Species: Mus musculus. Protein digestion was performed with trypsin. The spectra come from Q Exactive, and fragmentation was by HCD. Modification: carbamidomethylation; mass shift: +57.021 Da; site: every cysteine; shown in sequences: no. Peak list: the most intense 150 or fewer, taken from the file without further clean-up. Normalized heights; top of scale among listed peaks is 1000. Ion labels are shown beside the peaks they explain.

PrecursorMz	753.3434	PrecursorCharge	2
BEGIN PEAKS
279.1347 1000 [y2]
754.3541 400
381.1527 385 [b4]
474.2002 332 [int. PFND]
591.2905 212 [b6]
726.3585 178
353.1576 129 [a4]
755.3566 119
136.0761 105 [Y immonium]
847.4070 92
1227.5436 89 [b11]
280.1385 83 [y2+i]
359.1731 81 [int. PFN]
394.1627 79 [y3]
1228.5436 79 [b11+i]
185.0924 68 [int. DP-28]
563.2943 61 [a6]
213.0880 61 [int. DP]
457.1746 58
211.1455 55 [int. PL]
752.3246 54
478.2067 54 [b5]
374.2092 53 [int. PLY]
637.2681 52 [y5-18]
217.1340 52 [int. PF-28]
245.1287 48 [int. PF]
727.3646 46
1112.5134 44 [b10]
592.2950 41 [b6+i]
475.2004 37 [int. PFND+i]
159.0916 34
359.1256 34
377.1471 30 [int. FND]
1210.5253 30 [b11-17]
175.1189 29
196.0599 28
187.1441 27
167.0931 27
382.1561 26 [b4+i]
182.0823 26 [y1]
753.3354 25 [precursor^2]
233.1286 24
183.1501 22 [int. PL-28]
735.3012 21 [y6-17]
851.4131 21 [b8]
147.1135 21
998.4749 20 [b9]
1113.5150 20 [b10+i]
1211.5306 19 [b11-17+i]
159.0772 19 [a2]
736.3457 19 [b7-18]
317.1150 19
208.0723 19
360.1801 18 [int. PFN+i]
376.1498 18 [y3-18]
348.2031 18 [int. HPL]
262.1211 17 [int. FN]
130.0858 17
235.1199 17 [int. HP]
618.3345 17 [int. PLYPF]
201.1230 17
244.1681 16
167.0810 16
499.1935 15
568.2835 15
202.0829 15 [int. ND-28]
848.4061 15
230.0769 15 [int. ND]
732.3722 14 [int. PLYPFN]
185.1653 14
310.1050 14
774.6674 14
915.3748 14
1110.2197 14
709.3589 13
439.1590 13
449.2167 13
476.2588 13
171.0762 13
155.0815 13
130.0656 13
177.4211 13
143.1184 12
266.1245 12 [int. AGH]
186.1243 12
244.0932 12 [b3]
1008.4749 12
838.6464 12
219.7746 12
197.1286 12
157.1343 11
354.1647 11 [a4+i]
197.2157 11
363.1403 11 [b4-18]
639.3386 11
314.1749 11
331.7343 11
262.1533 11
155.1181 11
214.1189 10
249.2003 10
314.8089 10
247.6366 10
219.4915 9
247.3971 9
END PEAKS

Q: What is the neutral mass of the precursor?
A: Take the m/z, subtract 1.00728, multiply what remains by 2, and you get 1504.672 Da.

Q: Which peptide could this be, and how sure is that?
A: DAGHPLYPFNDPY
Posterior probability: 99%

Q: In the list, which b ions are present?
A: b3, b4, b5, b6, b8, b9, b10 and b11.